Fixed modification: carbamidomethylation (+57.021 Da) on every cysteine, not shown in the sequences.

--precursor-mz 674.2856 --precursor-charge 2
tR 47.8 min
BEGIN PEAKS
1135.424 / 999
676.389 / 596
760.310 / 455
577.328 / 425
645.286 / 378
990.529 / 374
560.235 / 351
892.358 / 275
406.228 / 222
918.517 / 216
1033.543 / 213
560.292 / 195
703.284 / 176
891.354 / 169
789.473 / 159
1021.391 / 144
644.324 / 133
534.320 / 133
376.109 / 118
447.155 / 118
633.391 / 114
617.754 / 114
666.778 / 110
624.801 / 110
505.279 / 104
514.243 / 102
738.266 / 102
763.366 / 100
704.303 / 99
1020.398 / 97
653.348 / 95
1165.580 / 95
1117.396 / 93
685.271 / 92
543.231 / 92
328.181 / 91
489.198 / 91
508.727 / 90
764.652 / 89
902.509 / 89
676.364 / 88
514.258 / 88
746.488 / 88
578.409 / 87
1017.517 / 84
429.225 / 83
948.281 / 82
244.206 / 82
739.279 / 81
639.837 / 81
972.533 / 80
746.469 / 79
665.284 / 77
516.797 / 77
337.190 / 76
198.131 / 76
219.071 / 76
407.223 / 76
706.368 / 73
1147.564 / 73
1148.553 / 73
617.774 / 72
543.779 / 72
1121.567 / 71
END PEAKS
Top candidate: LVDEMDMMHAR
Probability: 0.99
Theoretical neutral mass: 1346.5781 Da | Mass error: -15.9 ppm | Intensity explained: 29% | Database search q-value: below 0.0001 | Measured neutral mass: 1346.557 Da | Termini: one end was not made by the enzyme | Order not fixed by the main ion series: M8-R11
Marked peaks: 514.258: y4+, 645.286: y5+ +M, 760.310: y6+ +D, 891.354: y7+ +M, 1020.398: y8+ +E, 1135.424: y9+ +D, 617.754: y10++ +V, 328.181: b3+ +LVD, 703.284: b6+ +EMD, 1117.396: y9-H2O+, 685.271: b6-H2O+, 665.284: precursor-H2O++

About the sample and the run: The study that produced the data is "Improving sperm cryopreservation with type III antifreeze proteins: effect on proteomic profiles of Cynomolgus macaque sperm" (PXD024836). Conditions of this sample: organism: Macaca fascicularis; material: sperm. The sample was digested using trypsin. Note that the instrument was timsTOF Pro.